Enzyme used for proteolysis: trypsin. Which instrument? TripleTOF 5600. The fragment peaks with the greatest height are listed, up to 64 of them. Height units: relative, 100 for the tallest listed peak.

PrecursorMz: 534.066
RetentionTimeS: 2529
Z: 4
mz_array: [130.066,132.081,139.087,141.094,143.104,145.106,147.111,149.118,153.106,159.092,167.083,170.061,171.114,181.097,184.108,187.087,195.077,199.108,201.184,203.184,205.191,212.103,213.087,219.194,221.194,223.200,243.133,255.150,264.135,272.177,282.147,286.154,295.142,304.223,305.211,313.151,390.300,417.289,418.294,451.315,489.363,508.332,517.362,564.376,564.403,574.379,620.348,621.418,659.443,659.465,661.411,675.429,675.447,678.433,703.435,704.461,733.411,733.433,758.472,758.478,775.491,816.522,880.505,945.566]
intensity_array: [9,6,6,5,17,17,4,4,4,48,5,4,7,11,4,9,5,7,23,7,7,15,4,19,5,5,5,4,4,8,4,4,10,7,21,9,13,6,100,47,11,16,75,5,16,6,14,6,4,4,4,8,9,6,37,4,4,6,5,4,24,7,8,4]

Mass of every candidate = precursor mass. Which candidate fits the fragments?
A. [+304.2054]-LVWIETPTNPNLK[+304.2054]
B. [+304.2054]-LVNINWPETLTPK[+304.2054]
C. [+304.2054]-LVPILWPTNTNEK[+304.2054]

Choice A, [+304.2054]-LVWIETPTNPNLK[+304.2054]. Match counts for b and y ions: 9 for A, 3 for B and 3 for C.

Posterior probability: 0.99
Identified fragments:
159.09: imm. W
181.10: int. TP-H2O
184.11: int. NP-CO
199.11: int. TP
212.10: int. NP
243.13: int. IE
286.15: int. VW
305.21: cleaved tag
390.30: a_1
418.29: b_1
451.32: y_1
489.36: a_2
517.36: b_2
564.40: y_2
661.41: y_3-NH3
675.45: a_3
678.43: y_3
703.44: b_3
758.47: y_4-NH3
775.49: y_4
816.52: b_4
945.57: b_5